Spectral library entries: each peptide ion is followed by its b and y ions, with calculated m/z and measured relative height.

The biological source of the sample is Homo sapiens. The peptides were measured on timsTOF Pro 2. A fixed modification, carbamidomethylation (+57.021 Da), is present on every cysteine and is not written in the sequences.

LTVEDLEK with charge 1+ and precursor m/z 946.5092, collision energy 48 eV
389.239 = 1.000 = y3
504.266 = 0.574 = y4
558.277 = 0.420 = b5
633.309 = 0.531 = y5
671.361 = 0.364 = b6
800.404 = 0.488 = b7
833.425 = 0.056 = y7

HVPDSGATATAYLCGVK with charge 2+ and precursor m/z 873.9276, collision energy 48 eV
237.135 = 1.000 = b2
303.203 = 0.502 = y3
463.233 = 0.367 = y4
536.246 = 0.416 = b5
576.317 = 0.690 = y5
810.418 = 0.339 = y7
836.390 = 0.473 = b9
911.466 = 0.286 = y8
937.437 = 0.335 = b10
982.503 = 0.257 = y9
1083.550 = 0.449 = y10
1510.721 = 0.233 = y15

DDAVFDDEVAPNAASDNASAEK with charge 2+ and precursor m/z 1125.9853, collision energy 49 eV
302.098 = 1.000 = b3
347.193 = 0.557 = y3
401.167 = 0.745 = b4
434.225 = 0.698 = y4
548.235 = 0.189 = b5
619.305 = 0.325 = y6
663.262 = 0.363 = b6
734.332 = 0.392 = y7
778.289 = 0.302 = b7
821.364 = 0.358 = y8
892.401 = 0.241 = y9
907.332 = 0.443 = b8
963.438 = 0.363 = y10
1006.400 = 0.429 = b9
1077.437 = 0.773 = b10
1077.481 = 0.292 = y11
1174.490 = 0.505 = b11
1174.533 = 0.344 = y12
1245.571 = 0.731 = y13
1344.639 = 0.189 = y14
1473.682 = 0.160 = y15